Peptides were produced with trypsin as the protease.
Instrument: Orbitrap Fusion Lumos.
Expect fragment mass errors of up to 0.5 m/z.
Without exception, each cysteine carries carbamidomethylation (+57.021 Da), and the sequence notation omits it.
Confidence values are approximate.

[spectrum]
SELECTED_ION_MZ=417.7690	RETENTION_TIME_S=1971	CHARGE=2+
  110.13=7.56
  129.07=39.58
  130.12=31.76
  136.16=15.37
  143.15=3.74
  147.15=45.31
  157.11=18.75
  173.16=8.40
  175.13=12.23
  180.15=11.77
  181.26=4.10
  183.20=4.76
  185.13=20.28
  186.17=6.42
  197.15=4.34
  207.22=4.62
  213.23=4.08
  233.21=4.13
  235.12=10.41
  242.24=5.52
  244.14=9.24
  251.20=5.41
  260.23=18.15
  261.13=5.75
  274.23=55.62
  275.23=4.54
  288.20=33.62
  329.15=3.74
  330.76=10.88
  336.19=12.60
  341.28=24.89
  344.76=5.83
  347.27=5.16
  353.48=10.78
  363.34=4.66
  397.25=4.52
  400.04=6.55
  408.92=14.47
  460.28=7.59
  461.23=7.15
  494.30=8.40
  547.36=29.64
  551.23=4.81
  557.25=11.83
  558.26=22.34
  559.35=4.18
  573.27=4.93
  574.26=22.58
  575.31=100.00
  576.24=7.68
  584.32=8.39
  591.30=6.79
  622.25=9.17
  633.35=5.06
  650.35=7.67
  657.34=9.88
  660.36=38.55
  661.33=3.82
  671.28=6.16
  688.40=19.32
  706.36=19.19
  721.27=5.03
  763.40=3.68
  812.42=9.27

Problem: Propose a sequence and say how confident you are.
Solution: ALRPHLK
Estimated probability: 0.99

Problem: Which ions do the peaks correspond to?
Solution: imm H (110.13), y1-H2O (129.07), y1 (147.15), a2 (157.11), b2 (185.13), y2-H2O (242.24), y2 (260.23), b5²⁺ (288.20), b3 (341.28), y3 (397.25), precursor-H2O²⁺ (408.92), y4 (494.30), a5 (547.36), b5-H2O (557.25), b5-NH3 (558.26), b5-NH3 13C (559.35), b5 (575.31), b5 13C (576.24), y5-NH3 (633.35), y5 (650.35), b6 (688.40)

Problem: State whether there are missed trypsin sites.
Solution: No site was missed.

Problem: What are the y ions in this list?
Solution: y1, y2, y3, y4 and y5.

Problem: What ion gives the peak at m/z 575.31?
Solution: m/z 575.31 is b5: the first 5 residues (ALRPH), charge 1+.

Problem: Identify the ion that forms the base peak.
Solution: Ion: b5. m/z: 575.31. Corresponds to the first 5 residues (ALRPH), charge 1+.